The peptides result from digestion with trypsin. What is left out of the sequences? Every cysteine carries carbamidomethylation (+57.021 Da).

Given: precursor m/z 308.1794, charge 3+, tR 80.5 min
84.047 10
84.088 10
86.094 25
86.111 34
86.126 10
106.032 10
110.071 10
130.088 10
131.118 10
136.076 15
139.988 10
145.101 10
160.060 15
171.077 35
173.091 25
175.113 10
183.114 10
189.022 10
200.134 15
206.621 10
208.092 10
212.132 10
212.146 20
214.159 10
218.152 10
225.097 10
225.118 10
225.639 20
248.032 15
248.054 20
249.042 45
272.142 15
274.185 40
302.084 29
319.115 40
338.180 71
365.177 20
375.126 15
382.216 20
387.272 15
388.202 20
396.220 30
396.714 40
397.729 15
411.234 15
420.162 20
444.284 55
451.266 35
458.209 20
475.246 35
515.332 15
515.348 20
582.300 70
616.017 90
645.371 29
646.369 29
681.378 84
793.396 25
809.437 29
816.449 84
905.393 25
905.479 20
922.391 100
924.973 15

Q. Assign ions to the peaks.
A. [(86.09, "imm L/I"), (110.07, "imm H"), (175.11, "y1"), (214.16, "a2"), (225.12, "b2-NH3"), (274.19, "y2"), (396.71, "y7-NH3++"), (411.23, "y3"), (582.30, "y5"), (681.38, "y6"), (809.44, "y7")]

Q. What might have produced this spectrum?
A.
* IQVGNHVR (very high)

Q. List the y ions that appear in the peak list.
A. y1, y2, y3, y5, y6 and y7.